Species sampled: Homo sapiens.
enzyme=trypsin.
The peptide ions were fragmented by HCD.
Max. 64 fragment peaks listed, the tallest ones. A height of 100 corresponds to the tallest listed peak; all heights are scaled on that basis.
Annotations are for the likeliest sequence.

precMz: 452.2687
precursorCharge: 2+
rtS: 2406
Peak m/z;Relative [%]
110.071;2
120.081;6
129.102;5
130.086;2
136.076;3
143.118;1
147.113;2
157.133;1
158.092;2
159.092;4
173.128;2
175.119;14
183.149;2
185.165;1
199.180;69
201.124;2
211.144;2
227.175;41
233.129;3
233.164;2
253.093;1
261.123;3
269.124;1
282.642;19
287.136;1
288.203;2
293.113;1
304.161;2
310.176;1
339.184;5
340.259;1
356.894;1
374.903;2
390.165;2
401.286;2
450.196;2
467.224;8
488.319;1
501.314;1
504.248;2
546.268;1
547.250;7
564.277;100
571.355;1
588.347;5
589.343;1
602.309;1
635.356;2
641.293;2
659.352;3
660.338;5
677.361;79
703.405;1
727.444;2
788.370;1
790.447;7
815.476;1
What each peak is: y1 +R at 175.12 | y2 +E at 304.16 | y3 +Y at 467.22 | y4 +P at 564.28 | y4^2 at 282.64 | y5 +L at 677.36 | y5^2 at 339.18 | y6 +I at 790.45 | b2 +LI at 227.18 | b3 +L at 340.26 | y1-17 at 158.09 | y2-17 at 287.14 | y3-17 at 450.20 | y4-18 at 546.27 | y4-17 at 547.25 | y5-18 at 659.35 | y5-17 at 660.34 | a2 at 199.18 | int LP-28 at 183.15 | int LP at 211.14 | int PY-28 at 233.13 | int PY at 261.12 | int YE at 293.11 | int PYE at 390.17 | immonium Y at 136.08
Putative peptide: LILPYER
Estimated confidence: secure, 99%
Modifications: none | Calculated mass: 902.5226 Da | Error: +0.3 ppm | Matched intensity: 86% | Bond coverage: 6 of 6 | Taxon: Homo sapiens | Stretches of unproven order: none
Likely interfering peptide: IGVM(+15.99)SLIR, charge 2, m/z 452.77; its peaks: y2 at 288.20 | y3 at 401.29 | y4 at 488.32 | b5 at 504.25 | y5 at 635.36